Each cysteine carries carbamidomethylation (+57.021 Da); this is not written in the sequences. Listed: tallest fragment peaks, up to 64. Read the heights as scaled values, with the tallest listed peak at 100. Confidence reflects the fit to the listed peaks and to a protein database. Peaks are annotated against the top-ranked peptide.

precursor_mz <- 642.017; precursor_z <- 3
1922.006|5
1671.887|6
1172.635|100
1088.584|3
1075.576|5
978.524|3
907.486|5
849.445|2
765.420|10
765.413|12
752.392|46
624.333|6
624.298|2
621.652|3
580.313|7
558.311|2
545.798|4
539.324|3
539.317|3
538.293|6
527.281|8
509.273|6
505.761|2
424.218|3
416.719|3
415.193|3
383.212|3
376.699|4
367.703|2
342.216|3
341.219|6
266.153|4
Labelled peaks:
341.219: y3 +PPK
539.317: y5 +PT
765.413: y7 +PE
383.212: y7^2+
907.486: y9 +AA
978.524: y10 +A
1075.576: y11 +P
538.293: y11^2+
1172.635: y12 +P
527.281: b5
624.333: b6 +P
752.392: b7 +Q
376.699: b7^2+
849.445: b8 +P
509.273: b10^2+ +PA
580.313: b12^2+ +AA
424.218: PTPQ internal
Peptide call: KAEPTPQPPAAAPEPTPPK [99%]
Mods: none
Formula: C87H138N22O27
Monoisotopic mass: 1923.0102 Da
Matched intensity: 80%
Measured neutral mass: 1923.029 Da

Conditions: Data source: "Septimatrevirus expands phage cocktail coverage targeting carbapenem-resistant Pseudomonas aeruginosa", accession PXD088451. Proteins were digested with trypsin. Which instrument? timsTOF HT.